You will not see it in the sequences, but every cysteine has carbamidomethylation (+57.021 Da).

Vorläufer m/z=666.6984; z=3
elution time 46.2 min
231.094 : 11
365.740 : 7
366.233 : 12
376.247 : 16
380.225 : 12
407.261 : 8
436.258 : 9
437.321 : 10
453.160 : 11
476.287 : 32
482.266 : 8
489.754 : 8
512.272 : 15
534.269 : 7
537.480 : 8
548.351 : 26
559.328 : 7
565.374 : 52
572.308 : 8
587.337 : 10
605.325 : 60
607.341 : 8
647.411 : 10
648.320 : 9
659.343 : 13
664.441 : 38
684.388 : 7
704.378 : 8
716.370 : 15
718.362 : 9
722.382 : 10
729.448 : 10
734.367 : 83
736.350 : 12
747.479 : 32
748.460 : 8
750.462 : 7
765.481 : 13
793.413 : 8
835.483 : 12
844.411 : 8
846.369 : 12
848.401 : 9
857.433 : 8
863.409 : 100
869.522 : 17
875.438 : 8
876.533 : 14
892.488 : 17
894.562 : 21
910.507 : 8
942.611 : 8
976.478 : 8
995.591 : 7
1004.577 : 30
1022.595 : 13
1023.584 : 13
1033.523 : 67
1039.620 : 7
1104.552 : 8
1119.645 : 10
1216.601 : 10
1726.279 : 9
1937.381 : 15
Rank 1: QPIILVTEAGLEEETVTR (99%)
Modified residues: none | Chemical formula: C87H148N22O31 | Monoisotopic mass: 1997.0681 Da | Precursor error: +2.6 ppm | Intensity explained: 58% | Bond coverage: 10 of 17 | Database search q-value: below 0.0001 | From protein: Beta-lactamase domain protein (Fjoh_4881, A5FA92) | Protein positions: 314-331 | Organism: Flavobacterium johnsoniae | Measured neutral mass: 1997.073 Da | Order taken from the database: Q1-L5, T15-R18
Marked peaks: 476.287 y4; 548.351 b5-NH3; 565.374 b5; 605.325 y5; 647.411 b6-NH3; 664.441 b6; 716.370 y6-H2O; 734.367 y6; 747.479 b7-H2O; 748.460 b7-NH3; 765.481 b7; 846.369 y7-NH3; 863.409 y7; 876.533 b8-H2O; 976.478 y8; 1004.577 b10-H2O; 1022.595 b10; 1033.523 y9; 1104.552 y10

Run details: The biological material was derived from Flavobacterium johnsoniae. The peptides come from proteins digested with trypsin. Spectrometer: timsTOF Pro.